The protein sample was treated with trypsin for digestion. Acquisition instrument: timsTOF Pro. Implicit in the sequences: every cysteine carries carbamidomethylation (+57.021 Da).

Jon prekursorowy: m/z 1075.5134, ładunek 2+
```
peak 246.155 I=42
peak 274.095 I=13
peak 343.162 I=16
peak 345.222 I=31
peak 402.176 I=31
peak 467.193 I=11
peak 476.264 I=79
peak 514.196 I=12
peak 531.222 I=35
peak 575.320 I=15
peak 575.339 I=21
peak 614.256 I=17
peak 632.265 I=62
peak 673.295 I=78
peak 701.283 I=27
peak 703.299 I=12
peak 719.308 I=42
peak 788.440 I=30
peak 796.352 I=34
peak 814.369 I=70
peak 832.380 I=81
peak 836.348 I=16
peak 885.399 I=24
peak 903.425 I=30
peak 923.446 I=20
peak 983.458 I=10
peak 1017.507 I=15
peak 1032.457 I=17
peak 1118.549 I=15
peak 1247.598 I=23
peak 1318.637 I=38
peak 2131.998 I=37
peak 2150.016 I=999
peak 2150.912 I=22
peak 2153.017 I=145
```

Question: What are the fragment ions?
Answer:
y2	246.155
y3	345.222
y4	476.264
y5	575.339
y8	788.440
y10	1017.507
y11	1118.549
y12	1247.598
y13	1318.637
b4	402.176
b5	531.222
b6	632.265
b7	719.308
b8	832.380
b9	903.425
b10	1032.457
y18-17^2+	923.446
b5-17	514.196
b6-18	614.256
b7-18	701.283
b8-18	814.369
b9-18	885.399
p	2150.016
int(VNE)	343.162

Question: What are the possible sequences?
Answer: GMVNETSIAETDNGGVVMVAR (99%)

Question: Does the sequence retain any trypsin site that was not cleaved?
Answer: Missed cleavages: none.

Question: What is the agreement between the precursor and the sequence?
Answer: The calculated m/z is 1075.5145, so the error is -1.0 ppm.